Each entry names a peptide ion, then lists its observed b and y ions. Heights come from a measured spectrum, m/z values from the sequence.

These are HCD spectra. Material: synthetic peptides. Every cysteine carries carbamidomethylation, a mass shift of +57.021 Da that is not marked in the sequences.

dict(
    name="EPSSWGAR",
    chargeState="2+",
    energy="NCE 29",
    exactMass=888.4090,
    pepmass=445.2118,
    msms=[(175.119,150,"y1"),(245.132,30,"y4(2+)"),(246.156,70,"y2"),(288.648,20,"y5(2+)"),(303.178,999,"y3"),(380.690,100,"y7(2+)"),(489.257,609,"y4"),(576.289,270,"y5"),(663.321,529,"y6")]
)

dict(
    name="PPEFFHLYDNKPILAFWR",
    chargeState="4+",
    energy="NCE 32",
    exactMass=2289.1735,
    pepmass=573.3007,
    msms=[(175.119,90,"y1"),(195.113,20,"b2"),(324.155,40,"b3"),(361.198,70,"y2"),(378.179,410,"b6(2+)"),(434.721,140,"b7(2+)"),(451.766,270,"y7(2+)"),(463.559,20,"b11(3+)"),(471.224,60,"b4"),(495.910,130,"b12(3+)"),(508.267,280,"y3"),(515.813,30,"y8(2+)"),(516.253,30,"b8(2+)"),(533.605,130,"b13(3+)"),(558.303,20,"y13(3+)"),(571.300,40,"b14(3+)"),(572.835,110,"y9(2+)"),(579.304,699,"y4"),(618.292,260,"b5"),(656.349,30,"y15(3+)"),(692.388,999,"y5"),(694.835,200,"b11(2+)"),(699.363,40,"y16(3+)"),(711.880,230,"y11(2+)"),(731.714,230,"y17(3+)"),(743.362,40,"b12(2+)"),(755.351,300,"b6"),(768.422,130,"y12(2+)"),(799.904,30,"b13(2+)"),(805.472,260,"y6"),(836.952,50,"y13(2+)"),(868.435,80,"b7"),(902.525,899,"y7"),(910.486,30,"y14(2+)"),(984.020,40,"y15(2+)"),(1030.620,10,"y8"),(1146.526,50,"b9"),(1259.690,20,"y10"),(1260.568,20,"b10")]
)

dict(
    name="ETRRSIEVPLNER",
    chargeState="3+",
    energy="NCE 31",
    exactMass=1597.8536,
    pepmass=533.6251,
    msms=[(175.119,529,"y1"),(314.674,426,"y5(2+)"),(315.670,88,"b5(2+)"),(364.208,44,"y6(2+)"),(372.212,73,"b6(2+)"),(418.204,88,"y3"),(428.730,59,"y7(2+)"),(436.733,455,"b7(2+)"),(486.267,382,"b8(2+)"),(531.289,118,"y4"),(534.793,191,"b9(2+)"),(591.336,132,"b10(2+)"),(606.838,73,"y10(2+)"),(628.341,999,"y5"),(648.357,235,"b11(2+)"),(712.878,411,"b12(2+)"),(727.410,220,"y6"),(856.452,147,"y7")]
)